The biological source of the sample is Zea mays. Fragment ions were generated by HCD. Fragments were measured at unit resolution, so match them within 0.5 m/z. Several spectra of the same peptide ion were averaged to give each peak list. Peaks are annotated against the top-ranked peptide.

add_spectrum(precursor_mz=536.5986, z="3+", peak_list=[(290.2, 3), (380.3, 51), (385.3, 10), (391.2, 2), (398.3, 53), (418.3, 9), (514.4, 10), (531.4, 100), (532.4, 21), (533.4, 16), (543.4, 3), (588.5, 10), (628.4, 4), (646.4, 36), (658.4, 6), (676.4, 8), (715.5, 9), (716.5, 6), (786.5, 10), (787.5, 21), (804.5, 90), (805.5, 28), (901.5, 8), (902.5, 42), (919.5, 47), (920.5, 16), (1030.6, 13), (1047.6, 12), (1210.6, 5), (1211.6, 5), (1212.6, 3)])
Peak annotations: y(3) +RDK 418.3, y(4) +L 531.4, y(5) +D 646.4, y(7) +AS 804.5, y(8) +D 919.5, y(9) +Q 1047.6, y(10) +Y 1210.6, b(3) +HLF 398.3, y(4)-17 514.4, y(5)-18 628.4, y(6)-18 715.5, y(7)-17 787.5, y(8)-18 901.5, y(8)-17 902.5, y(9)-17 1030.6, b(3)-18 380.3, b(4)-18 543.4, b(6)-18 or y(7)-18 786.5, y(4) iso1 532.4, y(7) iso1 805.5, y(8) iso1 920.5, y(10) iso1 1211.6
Peptide call: HLFYQDASDLRDK
Confidence: 0.99
Modified residues: none
Calculated monoisotopic mass: 1606.7740 Da
Share of listed intensity explained: 90%
Backbone bonds with an ion: 7 of 12
Order not shown by the fragments: H1-F3, A7-S8, R11-K13